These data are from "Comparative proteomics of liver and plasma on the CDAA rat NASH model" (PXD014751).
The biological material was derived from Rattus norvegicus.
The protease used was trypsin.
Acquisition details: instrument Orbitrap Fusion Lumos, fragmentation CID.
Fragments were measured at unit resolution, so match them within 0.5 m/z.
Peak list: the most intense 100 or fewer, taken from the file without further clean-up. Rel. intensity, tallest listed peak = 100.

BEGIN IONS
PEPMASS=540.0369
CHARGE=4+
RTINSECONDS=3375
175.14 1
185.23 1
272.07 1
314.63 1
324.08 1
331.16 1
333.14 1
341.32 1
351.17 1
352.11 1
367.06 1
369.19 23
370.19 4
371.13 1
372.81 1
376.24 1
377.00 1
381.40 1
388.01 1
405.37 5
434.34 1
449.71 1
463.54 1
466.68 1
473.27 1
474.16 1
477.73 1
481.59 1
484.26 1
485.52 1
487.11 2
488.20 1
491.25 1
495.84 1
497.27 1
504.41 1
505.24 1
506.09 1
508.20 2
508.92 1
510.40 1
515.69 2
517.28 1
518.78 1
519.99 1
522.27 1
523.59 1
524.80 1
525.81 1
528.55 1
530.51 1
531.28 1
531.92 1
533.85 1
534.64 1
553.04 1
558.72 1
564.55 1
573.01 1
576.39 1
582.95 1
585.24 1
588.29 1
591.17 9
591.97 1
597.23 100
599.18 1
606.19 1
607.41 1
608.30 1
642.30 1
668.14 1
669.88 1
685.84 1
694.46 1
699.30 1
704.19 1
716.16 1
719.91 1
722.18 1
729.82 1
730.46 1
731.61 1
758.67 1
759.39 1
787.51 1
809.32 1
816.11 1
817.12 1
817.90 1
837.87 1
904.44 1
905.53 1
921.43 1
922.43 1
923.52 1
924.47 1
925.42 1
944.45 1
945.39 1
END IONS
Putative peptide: [+229.1629]-RPK[+229.1629]EEDSSAGTGDPPR, 0.90
Modified residues: a TMT 6/10/11-plex tag on the N-terminus and a TMT 6/10/11-plex tag on K3 | Formula: C84[13C]8H151N25[15N]2O32 | Calculated monoisotopic mass: 2156.1228 Da | Error: -2.0 ppm | Explained intensity: 76% | Cleavages seen: 1 of 15 | Protein: Ubiquitin carboxyl-terminal hydrolase (Usp5, A6ILL7) | Species: Rattus norvegicus | Neutral mass: 2156.118 Da | Order not fixed by the main ion series: R1-D13, P14-R16
Fragment matches: 369.19 y3+, 370.19 y3+ isotope, 591.17 b13-H2O+++ or y15+++, 597.23 b13+++